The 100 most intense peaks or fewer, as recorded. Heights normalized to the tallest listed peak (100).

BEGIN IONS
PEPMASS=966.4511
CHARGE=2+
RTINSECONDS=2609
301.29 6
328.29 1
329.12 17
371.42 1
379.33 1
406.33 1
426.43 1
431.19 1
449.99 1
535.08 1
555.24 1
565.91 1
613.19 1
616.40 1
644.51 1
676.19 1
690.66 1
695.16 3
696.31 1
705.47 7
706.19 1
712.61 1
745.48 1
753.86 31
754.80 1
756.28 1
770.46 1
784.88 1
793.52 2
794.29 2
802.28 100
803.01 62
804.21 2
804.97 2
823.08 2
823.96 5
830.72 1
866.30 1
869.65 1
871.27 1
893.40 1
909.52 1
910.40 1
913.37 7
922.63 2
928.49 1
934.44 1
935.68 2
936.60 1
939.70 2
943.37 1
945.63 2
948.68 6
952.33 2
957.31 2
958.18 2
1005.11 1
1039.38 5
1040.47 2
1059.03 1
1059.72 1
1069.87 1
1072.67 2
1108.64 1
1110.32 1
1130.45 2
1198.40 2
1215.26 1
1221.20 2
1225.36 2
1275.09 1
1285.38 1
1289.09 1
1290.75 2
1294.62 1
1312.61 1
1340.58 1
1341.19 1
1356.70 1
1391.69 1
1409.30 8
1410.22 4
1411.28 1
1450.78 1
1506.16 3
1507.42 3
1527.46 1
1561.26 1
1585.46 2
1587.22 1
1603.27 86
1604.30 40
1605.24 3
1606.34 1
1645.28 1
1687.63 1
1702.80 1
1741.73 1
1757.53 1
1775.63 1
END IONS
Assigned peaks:
802.28 y13 2+
1603.27 y13
1604.30 y13 iso1
753.86 y12 2+
329.12 b1
1409.30 y11
705.47 y11 2+
301.29 a1
1039.38 y8
1410.22 y11 iso1
695.16 y5
1040.47 y8 iso1
958.18 parent-NH3 2+
1225.36 y9
696.31 y5 iso1
Putative IDs:
* [TMT6plex]-VPPPSWSEQC[Carbamidomethyl]EC[Carbamidomethyl]AR (0.99)
Calculated mass: 1930.8869 Da
Bond coverage: 6 of 13
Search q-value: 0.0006
Protein: MKIAA1232 protein (Dlg3, Q80TH1)
Position in protein: 78-91
Taxon: Mus musculus

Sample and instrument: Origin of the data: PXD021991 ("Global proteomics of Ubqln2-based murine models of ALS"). The study covers Homo sapiens and Mus musculus. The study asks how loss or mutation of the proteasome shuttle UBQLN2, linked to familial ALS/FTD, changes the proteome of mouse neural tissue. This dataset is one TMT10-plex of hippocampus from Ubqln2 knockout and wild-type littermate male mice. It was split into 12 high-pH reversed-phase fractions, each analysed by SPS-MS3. The sample: material: hippocampus; tmt channels: Ubqln2 knockout and wild type littermates mixed; method: TMT10-plex SPS-MS3, Orbitrap Fusion; fraction: 2. Cleaved with trypsin. The spectra were recorded with CID fragmentation. Fragment tolerance: 0.5 m/z.